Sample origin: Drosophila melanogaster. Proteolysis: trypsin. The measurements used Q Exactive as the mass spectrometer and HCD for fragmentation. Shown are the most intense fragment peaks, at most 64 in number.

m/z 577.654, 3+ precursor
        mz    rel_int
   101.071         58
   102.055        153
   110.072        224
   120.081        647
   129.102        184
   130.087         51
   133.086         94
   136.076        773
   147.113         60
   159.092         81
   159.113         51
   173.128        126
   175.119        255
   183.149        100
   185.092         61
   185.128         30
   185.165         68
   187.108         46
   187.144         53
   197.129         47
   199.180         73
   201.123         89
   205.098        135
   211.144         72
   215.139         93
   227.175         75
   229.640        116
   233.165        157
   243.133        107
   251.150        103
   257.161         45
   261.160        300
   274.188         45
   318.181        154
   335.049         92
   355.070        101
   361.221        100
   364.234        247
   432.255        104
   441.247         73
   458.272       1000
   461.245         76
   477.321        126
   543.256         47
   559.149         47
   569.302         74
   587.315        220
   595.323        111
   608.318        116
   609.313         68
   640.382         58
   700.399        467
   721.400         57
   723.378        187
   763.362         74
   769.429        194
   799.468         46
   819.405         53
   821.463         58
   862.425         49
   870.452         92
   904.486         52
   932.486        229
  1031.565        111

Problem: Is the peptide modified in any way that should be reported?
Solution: No modifications to list.

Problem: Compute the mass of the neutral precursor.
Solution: 1729.940 Da, from (m/z − 1.00728) × 3.

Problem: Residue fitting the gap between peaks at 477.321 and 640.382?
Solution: Difference 163.061, in line with tyrosine (Y) (residue mass 163.063).

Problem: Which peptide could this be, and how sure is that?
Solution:
#1 LLHLYEYVLEPSVR (0.99)

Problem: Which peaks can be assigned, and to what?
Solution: immonium E at 102.055 | immonium H at 110.072 | immonium Y at 136.076 | internal-SV-CO at 159.113 | y(1)+ at 175.119 | internal-PS at 185.092 | internal-SV at 187.108 | a(2)+ at 199.180 | internal-LE-CO at 215.139 | b(2)+ at 227.175 | y(4)++ at 229.640 | internal-LE at 243.133 | internal-LH at 251.150 | y(2)-NH3+ at 257.161 | y(2)+ at 274.188 | y(3)+ at 361.221 | b(3)+ at 364.234 | y(4)-NH3+ at 441.247 | y(4)+ at 458.272 | b(4)+ at 477.321 | internal-HLYE at 543.256 | y(5)-H2O+ at 569.302 | y(5)+ at 587.315 | b(5)+ at 640.382 | y(6)+ at 700.399 | b(6)+ at 769.429 | y(7)+ at 799.468 | b(7)+ at 932.486 | b(8)+ at 1031.565

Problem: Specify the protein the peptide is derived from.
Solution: Elongation factor 1-gamma (eEF1gamma, Q9NJH0), residues 164 to 177.

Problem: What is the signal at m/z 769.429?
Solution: The peak at m/z 769.429 is assigned to b(6)+, which represents the first 6 residues (LLHLYE), charge 1+.

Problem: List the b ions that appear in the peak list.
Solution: b2, b3, b4, b5, b6, b7 and b8.